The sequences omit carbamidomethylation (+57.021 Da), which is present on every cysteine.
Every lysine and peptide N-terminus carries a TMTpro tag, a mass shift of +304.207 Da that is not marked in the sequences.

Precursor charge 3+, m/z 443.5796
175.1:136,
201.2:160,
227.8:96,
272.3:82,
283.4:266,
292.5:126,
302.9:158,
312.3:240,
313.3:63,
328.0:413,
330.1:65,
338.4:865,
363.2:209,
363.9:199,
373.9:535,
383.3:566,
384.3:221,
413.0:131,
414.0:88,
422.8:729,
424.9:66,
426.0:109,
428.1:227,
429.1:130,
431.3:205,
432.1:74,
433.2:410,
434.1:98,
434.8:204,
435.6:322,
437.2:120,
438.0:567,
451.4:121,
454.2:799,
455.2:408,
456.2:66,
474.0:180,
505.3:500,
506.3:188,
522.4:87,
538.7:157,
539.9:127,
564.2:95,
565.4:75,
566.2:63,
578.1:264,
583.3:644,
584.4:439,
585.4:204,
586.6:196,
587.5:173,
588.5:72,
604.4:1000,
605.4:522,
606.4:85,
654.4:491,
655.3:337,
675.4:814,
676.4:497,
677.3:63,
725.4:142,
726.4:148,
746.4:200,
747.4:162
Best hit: AEVAAEAAHR
Est. probability: 99%
PTMs: only the fixed ones; Formula: C50[13C]7H94N16[15N]2O18; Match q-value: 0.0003; Observed mass: 1327.717 Da
Annotated peaks: 175.1: y1, 227.8: y4 2+, 312.3: y2, 328.0: y6 2+, 363.2: y7 2+, 373.9: b5 2+, 383.3: y3, 413.0: y8 2+, 438.0: precursor-H2O 3+, 454.2: y4, 474.0: b7 2+, 505.3: b2, 506.3: b2 iso1, 578.1: b9 2+, 583.3: y5, 604.4: b3, 605.4: b3 iso1, 654.4: y6, 675.4: b4, 725.4: y7, 746.4: b5

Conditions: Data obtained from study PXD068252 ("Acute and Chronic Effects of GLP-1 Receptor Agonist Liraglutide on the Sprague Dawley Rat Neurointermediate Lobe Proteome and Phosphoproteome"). Organism(s): Rattus norvegicus. Conditions of this sample: material: neurointermediate lobe of pituitary; strain: Sprague Dawley; fraction: 12. Enzyme: trypsin. Spectra were recorded on Orbitrap Fusion Lumos using CID fragmentation. Low-resolution MS/MS; allow 0.5 m/z on fragment masses.